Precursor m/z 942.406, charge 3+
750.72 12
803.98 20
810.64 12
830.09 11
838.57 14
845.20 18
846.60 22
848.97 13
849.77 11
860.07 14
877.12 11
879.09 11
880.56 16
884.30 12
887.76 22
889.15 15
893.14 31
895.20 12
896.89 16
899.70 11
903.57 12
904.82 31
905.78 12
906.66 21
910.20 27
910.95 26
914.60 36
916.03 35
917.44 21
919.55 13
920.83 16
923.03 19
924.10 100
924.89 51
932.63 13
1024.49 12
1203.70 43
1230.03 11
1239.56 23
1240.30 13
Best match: M[+31.9898]GQAGSTISNSHAQPFDFPDDNQNSK
ID confidence: 25%
Marked peaks:
* 880.56 = y(15)^2
* 917.44 = y(8)
* 924.10 = y(16)^2
* 1024.49 = y(18)^2
* 1203.70 = y(22)^2

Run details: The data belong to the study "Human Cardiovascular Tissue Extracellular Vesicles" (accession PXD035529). The sample: organism: Homo sapiens; material: carotid artery tissue extracellular vesicles. The proteins were cleaved with trypsin. Instrument: Orbitrap Fusion Lumos (fragmentation by CID). Fragment m/z values are accurate only to about 0.5.